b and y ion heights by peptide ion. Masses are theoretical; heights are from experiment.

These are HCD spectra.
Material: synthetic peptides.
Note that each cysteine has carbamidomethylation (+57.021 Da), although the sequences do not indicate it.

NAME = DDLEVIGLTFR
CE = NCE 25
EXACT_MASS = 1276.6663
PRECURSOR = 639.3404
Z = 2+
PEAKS
706.425[1.000] <y6>
593.341[0.970] <y5>
805.493[0.640] <y7>
473.188[0.570] <b4>
572.256[0.430] <b5>
934.536[0.380] <y8>
344.145[0.260] <b3>
423.235[0.180] <y3>
536.319[0.130] <y4>
685.340[0.100] <b6>
231.061[0.090] <b2>
322.187[0.060] <y2>
524.313[0.060] <y9++>
742.362[0.050] <b7>
1047.620[0.040] <y9>
175.119[0.020] <y1>
855.446[0.020] <b8>

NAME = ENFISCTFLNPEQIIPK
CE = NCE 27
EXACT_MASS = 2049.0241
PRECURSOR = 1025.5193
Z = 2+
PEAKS
244.166[1.000] <y2>
1546.793[0.810] <y13>
391.161[0.760] <b3>
824.488[0.720] <y7>
938.531[0.610] <y8>
244.093[0.360] <b2>
1051.615[0.360] <y9>
1198.683[0.290] <y10>
1299.731[0.280] <y11>
357.250[0.260] <y3>
1459.761[0.250] <y12>
504.245[0.160] <b4>
1226.551[0.110] <b10>
1659.877[0.110] <y14>
591.277[0.100] <b5>
598.392[0.090] <y5>
147.113[0.070] <y1>
999.424[0.070] <b8>
1112.508[0.070] <b9>
470.334[0.060] <y4>
852.356[0.050] <b7>
1693.789[0.050] <b14>
751.308[0.040] <b6>
1806.873[0.040] <b15>
830.442[0.010] <y14++>
903.977[0.010] <y15++>
1580.705[0.010] <b13>

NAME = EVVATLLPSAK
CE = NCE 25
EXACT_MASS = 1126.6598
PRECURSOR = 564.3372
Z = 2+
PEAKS
800.488[1.000] <y8>
729.451[0.910] <y7>
229.118[0.800] <b2>
402.235[0.790] <y4>
899.556[0.750] <y9>
628.403[0.530] <y6>
515.319[0.510] <y5>
328.187[0.270] <b3>
399.224[0.110] <b4>
450.282[0.080] <y9++>
365.229[0.060] <y7++>
400.747[0.050] <y8++>
500.271[0.040] <b5>
305.182[0.030] <y3>
613.356[0.030] <b6>
726.440[0.030] <b7>
147.113[0.020] <y1>
218.150[0.020] <y2>

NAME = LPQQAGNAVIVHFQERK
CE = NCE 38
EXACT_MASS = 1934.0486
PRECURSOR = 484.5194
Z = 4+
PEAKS
422.725[1.000] <y6++>
707.383[0.790] <y5>
844.442[0.470] <y6>
467.261[0.370] <b4>
528.801[0.350] <y8++>
472.259[0.300] <y7++>
560.315[0.290] <y4>
709.363[0.230] <b7>
943.511[0.200] <y7>
538.298[0.130] <b5>
578.335[0.120] <y9++>
595.320[0.110] <b6>
147.113[0.090] <y1>
211.144[0.090] <b2>
303.214[0.090] <y2>
339.203[0.090] <b3>
780.400[0.080] <b8>
1056.595[0.070] <y8>
613.854[0.040] <y10++>
432.257[0.030] <y3>
670.875[0.020] <y11++>
752.407[0.020] <b14++>
1155.663[0.020] <y9>

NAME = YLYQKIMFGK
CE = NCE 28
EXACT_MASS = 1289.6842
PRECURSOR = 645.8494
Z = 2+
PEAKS
1014.544[1.000] <y8>
507.776[0.730] <y8++>
277.155[0.500] <b2>
564.318[0.400] <y9++>
723.422[0.380] <y6>
851.481[0.310] <y7>
595.327[0.240] <y5>
204.134[0.230] <y2>
351.203[0.200] <y3>
482.243[0.190] <y4>
147.113[0.170] <y1>
809.456[0.100] <b6>
1087.564[0.090] <b8>
940.496[0.080] <b7>
1127.628[0.060] <y9>
440.218[0.050] <b3>

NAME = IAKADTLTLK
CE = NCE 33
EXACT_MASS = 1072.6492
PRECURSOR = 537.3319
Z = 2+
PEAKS
761.440[1.000] <y7>
185.128[0.750] <b2>
889.535[0.610] <y8>
690.403[0.590] <y6>
445.271[0.560] <y8++>
147.113[0.520] <y1>
480.790[0.490] <y9++>
313.223[0.430] <b3>
575.376[0.300] <y5>
361.245[0.250] <y3>
260.197[0.230] <y2>
960.572[0.230] <y9>
384.261[0.100] <b4>
814.467[0.100] <b8>
474.329[0.070] <y4>
600.335[0.060] <b6>
713.419[0.050] <b7>
499.287[0.040] <b5>
927.551[0.040] <b9>

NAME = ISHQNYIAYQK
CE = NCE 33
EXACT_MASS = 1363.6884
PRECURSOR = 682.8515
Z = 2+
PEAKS
582.793[1.000] <y9++>
626.309[0.460] <y10++>
509.272[0.420] <y4>
1027.521[0.420] <y8>
438.235[0.410] <y3>
147.113[0.390] <y1>
743.347[0.390] <b6>
899.462[0.390] <y7>
927.468[0.370] <b8>
275.171[0.300] <y2>
338.182[0.280] <b3>
856.431[0.230] <b7>
466.241[0.170] <b4>
622.356[0.150] <y5>
1090.532[0.150] <b9>
580.284[0.140] <b5>
785.419[0.120] <y6>
1164.580[0.070] <y9>
1218.590[0.060] <b10>
201.123[0.050] <b2>
372.177[0.040] <b6++>
1251.612[0.040] <y10>
450.235[0.030] <y7++>
464.238[0.030] <b8++>
428.719[0.020] <b7++>

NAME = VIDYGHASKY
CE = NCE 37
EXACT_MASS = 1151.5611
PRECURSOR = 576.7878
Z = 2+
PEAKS
940.416[1.000] <y8>
662.326[0.520] <y6>
825.389[0.510] <y7>
213.160[0.490] <b2>
182.081[0.400] <y1>
468.245[0.350] <y4>
605.304[0.330] <y5>
328.187[0.310] <b3>
1053.500[0.240] <y9>
310.176[0.210] <y2>
397.208[0.200] <y3>
413.198[0.110] <y7++>
470.712[0.090] <y8++>
685.330[0.060] <b6>
331.666[0.050] <y6++>
527.254[0.050] <y9++>
756.367[0.050] <b7>
843.400[0.040] <b8>
303.156[0.030] <y5++>

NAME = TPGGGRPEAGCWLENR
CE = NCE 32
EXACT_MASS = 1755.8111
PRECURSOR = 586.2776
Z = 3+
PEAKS
779.863[1.000] <y14++>
751.352[0.170] <y13++>
828.389[0.170] <y15++>
289.162[0.080] <y2>
531.289[0.080] <y4>
199.108[0.060] <b2>
418.204[0.060] <y3>
717.368[0.060] <y5>
175.119[0.030] <y1>
370.172[0.030] <b5>
1231.552[0.030] <y10>
616.280[0.020] <y10++>
722.841[0.020] <y12++>
934.420[0.020] <y7>
1005.457[0.020] <y8>
439.203[0.010] <y6++>
877.398[0.010] <y6>

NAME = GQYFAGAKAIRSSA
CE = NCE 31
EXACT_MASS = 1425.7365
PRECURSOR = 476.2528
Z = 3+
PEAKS
621.336[1.000] <y12++>
539.804[0.460] <y11++>
604.341[0.450] <y6>
466.270[0.390] <y10++>
186.087[0.280] <b2>
430.751[0.180] <y9++>
931.532[0.130] <y10>
860.495[0.090] <y9>
732.436[0.080] <y7>
533.304[0.060] <y5>
366.722[0.030] <y7++>
420.220[0.030] <y4>
803.473[0.030] <y8>
402.240[0.020] <y8++>
302.674[0.010] <y6++>